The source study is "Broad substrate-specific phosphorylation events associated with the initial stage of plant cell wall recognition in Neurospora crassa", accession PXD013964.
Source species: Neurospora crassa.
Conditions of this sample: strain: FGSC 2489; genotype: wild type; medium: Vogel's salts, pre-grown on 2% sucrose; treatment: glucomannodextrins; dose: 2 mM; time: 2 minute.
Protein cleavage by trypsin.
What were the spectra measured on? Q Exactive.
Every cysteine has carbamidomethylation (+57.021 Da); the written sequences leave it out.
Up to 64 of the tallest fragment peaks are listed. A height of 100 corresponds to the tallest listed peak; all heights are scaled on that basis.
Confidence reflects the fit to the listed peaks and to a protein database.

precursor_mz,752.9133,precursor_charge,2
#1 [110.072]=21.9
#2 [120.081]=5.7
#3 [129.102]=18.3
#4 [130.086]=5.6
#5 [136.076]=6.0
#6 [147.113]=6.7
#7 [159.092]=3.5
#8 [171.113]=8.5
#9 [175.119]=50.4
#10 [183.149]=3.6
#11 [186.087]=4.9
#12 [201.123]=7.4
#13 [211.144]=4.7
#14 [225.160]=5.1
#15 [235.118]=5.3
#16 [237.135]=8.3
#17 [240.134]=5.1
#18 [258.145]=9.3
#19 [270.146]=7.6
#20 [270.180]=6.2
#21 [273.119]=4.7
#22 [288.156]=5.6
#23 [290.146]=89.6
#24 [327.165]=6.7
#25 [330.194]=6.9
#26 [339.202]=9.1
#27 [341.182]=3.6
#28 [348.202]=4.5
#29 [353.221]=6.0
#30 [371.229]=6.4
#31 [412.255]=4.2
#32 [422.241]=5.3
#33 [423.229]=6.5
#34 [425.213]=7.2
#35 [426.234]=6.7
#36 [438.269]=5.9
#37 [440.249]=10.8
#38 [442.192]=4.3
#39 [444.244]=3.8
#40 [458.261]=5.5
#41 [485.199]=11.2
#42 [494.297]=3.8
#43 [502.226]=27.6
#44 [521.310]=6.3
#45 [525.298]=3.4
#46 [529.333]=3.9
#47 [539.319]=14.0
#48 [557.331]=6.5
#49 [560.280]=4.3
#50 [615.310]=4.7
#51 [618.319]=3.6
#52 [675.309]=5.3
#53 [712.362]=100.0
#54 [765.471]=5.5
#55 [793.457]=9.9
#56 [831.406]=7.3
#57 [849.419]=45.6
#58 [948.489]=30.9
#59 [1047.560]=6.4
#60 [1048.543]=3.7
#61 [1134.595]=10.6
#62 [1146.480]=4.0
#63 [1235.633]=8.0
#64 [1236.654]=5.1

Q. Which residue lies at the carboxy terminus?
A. It is arginine (R).

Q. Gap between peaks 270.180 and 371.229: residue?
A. The step is 101.049; threonine (T) has residue mass 101.048 and matches it.

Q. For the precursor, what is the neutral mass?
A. It is 1503.812 Da, since (m/z − 1.00728) × 2 gives that value.

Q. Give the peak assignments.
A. imm(H) = 110.072, b_2 = 171.113, y_1 = 175.119, PI-CO internal = 183.149, VT internal = 201.123, PI internal = 211.144, HP internal = 235.118, VH internal = 237.135, GVT-H2O internal = 240.134, GVT internal = 258.145, VTS-H2O internal = 270.146, b_3 = 270.180, y_2-NH3 = 273.119, VTS internal = 288.156, y_2 = 290.146, HPI internal = 348.202, b_4-H2O = 353.221, b_4 = 371.229, y_7^2 = 425.213, b_5-H2O = 440.249, b_5 = 458.261, y_4-NH3 = 485.199, y_4 = 502.226, a_6 = 529.333, b_6-H2O = 539.319, b_6 = 557.331, y_5 = 615.310, y_11^2 = 618.319, y_6 = 712.362, b_8 = 793.457, y_7-H2O = 831.406, y_7 = 849.419, y_8 = 948.489, y_9 = 1047.560, y_10 = 1134.595, y_11 = 1235.633

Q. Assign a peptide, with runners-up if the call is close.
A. LGVTSVVHPIPDDR
Match probability: 99%

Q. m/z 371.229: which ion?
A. The ion b_4 gives the peak at m/z 371.229; it corresponds to the first 4 residues (LGVT), charge 1+.